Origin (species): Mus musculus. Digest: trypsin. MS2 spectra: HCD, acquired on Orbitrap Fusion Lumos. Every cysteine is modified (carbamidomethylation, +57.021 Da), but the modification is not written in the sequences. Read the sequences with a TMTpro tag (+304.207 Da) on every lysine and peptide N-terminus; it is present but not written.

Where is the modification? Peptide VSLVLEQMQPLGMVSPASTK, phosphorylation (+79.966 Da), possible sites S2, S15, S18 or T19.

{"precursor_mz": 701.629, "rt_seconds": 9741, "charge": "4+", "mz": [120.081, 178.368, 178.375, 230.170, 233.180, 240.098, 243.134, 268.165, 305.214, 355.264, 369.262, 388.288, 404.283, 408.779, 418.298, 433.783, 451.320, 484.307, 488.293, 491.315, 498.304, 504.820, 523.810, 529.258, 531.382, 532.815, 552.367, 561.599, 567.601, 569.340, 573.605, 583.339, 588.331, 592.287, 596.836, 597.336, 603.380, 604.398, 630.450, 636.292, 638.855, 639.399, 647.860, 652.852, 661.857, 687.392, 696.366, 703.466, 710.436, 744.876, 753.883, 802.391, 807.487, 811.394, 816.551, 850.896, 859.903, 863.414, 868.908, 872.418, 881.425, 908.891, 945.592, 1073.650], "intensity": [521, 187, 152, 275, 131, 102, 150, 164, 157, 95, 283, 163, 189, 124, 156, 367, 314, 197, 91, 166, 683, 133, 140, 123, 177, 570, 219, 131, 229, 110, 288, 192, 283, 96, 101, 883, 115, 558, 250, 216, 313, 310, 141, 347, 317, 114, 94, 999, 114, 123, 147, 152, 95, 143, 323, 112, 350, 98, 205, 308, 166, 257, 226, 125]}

The residue carrying it is S15: VSLVLEQMQPLGMVS[Phospho]PASTK. The signal assigned to y3 at 639.399, y4 at 710.436 and y5 at 807.487 is compatible with S15 and not with S18. Checked against y2 at 552.367, y3 at 639.399 and y4 at 710.436: S15 fits, no fit for T19. The assignment to S15 agrees with b3 at 604.398, b4 at 703.466 and b5 at 816.551, while the assignment to S2 does not.

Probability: 0.99
Ions assigned: 451.32 y1; 552.37 y2; 639.40 y3; 710.44 y4; 807.49 y5; 404.28 b1; 491.32 b2; 604.40 b3; 703.47 b4; 816.55 b5; 945.59 b6; 1073.65 b7; 488.29 y7-H3PO4(2+); 687.39 y11-H3PO4(2+); 268.17 int(PLG); 305.21 whole tag